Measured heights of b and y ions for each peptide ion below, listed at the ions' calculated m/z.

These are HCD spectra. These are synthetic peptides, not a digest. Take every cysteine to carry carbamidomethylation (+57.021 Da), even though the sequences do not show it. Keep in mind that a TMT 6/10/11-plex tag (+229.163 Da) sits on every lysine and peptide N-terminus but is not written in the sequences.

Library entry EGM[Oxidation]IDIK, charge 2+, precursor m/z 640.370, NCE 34
359.213 30 b1
376.276 29 y1
416.234 6 b2
489.360 100 y2
563.270 7 b3
604.387 18 y3
676.354 4 b4
717.471 9 y4
791.381 29 b5
904.465 4 b6
921.528 7 y6

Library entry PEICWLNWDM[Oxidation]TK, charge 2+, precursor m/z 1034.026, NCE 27
376.276 49 y1
456.266 62 b2
477.323 21 y2
569.350 77 b3
624.359 100 y3
729.380 35 b4
739.386 24 y4
915.460 26 b5
925.465 24 y5
1028.544 51 b6
1039.508 40 y6
1142.587 18 b7
1152.592 15 y7
1328.666 8 b8
1338.671 8 y8
1443.693 32 b9
1498.702 11 y9
1611.786 4 y10

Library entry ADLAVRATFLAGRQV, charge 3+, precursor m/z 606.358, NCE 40
118.086 16 y1
246.145 12 y2
301.207 39 b1
416.234 100 b2
428.266 41 b6++
459.267 11 y4
514.309 11 b8++
529.318 56 b3
530.305 46 y5
587.843 51 b9++
643.389 57 y6
644.385 42 b10++
644.878 45 y12++
679.903 39 b11++
699.424 31 b5
701.420 75 y13++
708.414 49 b12++
758.933 17 y14++
790.457 33 y7
891.505 26 y8
962.542 30 y9

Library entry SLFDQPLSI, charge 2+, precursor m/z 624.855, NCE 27
132.102 3 y1
219.134 21 y2
429.271 17 y4
430.286 8 b2
577.355 8 b3
692.382 15 b4
820.440 100 b5
917.493 1 b6
1030.577 14 b7
1117.609 1 b8

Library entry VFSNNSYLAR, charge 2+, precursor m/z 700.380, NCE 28
246.156 7 y2
329.239 100 b1
359.240 5 y3
476.307 26 b2
522.303 4 y4
563.339 8 b3
609.336 5 y5
677.382 10 b4
723.378 6 y6
791.425 8 b5
837.421 6 y7
878.457 18 b6
924.453 15 y8
1041.520 21 b7
1071.522 55 y9
1154.604 16 b8
1225.641 17 b9

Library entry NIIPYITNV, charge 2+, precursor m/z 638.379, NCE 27
232.129 24 y2
333.177 21 y3
446.261 3 y4
457.297 5 b2
570.381 100 b3
706.377 9 y6
830.497 64 b5
943.581 43 b6
1044.629 20 b7

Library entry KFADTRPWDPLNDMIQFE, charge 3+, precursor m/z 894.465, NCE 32
148.060 22 y1
295.129 41 y2
403.270 1 b3++
423.187 7 y3
460.784 21 b4++
587.428 5 b1
589.358 6 b6++
730.924 2 b8++
788.438 100 b9++
893.506 6 b11++
920.561 32 b4
950.528 6 b12++
1008.041 73 b13++
1073.561 57 b14++
1130.103 28 b15++
1177.709 1 b6
1194.133 19 b16++
1575.868 2 b9

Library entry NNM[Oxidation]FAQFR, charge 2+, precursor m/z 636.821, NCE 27
175.119 100 y1
322.187 16 y2
344.213 42 b1
450.246 13 y3
458.256 19 b2
521.283 13 y4
668.352 18 y5
752.360 15 b4
823.397 28 b5
929.430 7 y7
951.456 34 b6
1098.524 16 b7

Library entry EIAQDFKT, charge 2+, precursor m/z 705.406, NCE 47
359.213 100 b1
472.297 36 b2
477.323 11 y2
543.334 23 b3
624.392 17 y3
671.393 10 b4
739.419 5 y4
786.419 37 b5
867.477 2 y5
933.488 3 b6
938.514 3 y6

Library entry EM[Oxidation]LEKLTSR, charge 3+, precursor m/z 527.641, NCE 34
175.119 100 y1
262.151 12 y2
359.213 36 b1
363.199 12 y3
417.274 36 y5++
476.283 11 y4
481.795 14 y6++
538.337 27 y7++
553.320 25 b5++
609.862 19 b6++
660.386 11 b7++
703.902 9 b8++
748.375 6 b4
833.541 6 y5

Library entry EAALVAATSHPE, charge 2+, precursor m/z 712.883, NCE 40
148.060 3 y1
245.113 84 y2
359.213 16 b1
382.172 7 y3
430.250 17 b2
469.204 2 y4
501.287 53 b3
570.252 1 y5
614.371 100 b4
713.440 87 b5
784.477 55 b6
855.514 34 b7
956.561 13 b8
1043.593 3 b9

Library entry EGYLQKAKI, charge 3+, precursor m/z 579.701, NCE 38
132.102 3 y1
359.213 54 b1
416.234 19 b2
459.331 23 y4++
489.360 32 y2
523.360 34 y5++
560.397 54 y3
589.353 44 b6++
624.871 25 b7++
661.434 15 y7++
689.945 100 y8++
692.382 24 b4
820.440 17 b5
917.655 7 y4
1045.713 5 y5